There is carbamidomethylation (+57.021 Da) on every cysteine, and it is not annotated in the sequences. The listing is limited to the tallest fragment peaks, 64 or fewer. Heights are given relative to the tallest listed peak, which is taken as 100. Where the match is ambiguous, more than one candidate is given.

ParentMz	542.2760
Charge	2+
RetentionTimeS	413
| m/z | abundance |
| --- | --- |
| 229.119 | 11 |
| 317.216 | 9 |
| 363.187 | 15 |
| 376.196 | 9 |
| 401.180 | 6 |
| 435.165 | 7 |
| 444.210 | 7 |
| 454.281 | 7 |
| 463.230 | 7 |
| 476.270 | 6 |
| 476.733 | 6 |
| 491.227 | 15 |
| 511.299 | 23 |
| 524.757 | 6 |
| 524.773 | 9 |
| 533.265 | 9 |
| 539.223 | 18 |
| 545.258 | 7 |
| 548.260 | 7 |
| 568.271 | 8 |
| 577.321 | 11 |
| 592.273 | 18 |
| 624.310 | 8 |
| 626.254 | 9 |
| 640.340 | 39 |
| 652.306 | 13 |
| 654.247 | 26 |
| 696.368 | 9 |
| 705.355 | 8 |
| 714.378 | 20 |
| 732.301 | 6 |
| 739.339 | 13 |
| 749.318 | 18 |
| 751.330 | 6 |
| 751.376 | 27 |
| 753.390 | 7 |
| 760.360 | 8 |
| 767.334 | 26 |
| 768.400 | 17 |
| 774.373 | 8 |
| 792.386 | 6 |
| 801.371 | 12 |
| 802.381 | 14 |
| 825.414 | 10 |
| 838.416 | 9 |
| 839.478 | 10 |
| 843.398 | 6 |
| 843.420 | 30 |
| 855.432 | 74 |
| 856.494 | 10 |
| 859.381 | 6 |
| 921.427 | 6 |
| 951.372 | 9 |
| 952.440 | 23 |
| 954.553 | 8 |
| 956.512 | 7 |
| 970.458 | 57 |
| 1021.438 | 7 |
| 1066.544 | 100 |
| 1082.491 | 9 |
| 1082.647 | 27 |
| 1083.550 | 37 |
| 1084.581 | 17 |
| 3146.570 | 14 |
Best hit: LDSQEGHIGK (prob. 99%)
PTMs: none
Molecular formula: C45H74N14O17
Theoretical neutral mass: 1082.5356 Da
Intensity explained: 41%
Bonds covered: 7 of 9
Residues whose order the peaks leave open: I8-K10
Assignments: 317.216 y3 | 454.281 y4 | 511.299 y5 | 640.340 y6 | 768.400 y7 | 855.432 y8 | 970.458 y9 | 229.119 b2 | 444.210 b4 | 767.334 b7 | 751.376 y7-NH3 | 376.196 y7-NH3^2 | 952.440 y9-H2O | 476.733 y9-H2O^2 | 749.318 b7-H2O | 739.339 a7 | 533.265 parent-H2O^2 | 1083.550 parent

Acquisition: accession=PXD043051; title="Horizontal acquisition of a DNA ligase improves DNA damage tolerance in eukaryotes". The sample was sourced from Adineta vaga. The sample: material: whole animal soluble protein extract. The enzyme used for digestion was trypsin. MS instrument: timsTOF Pro.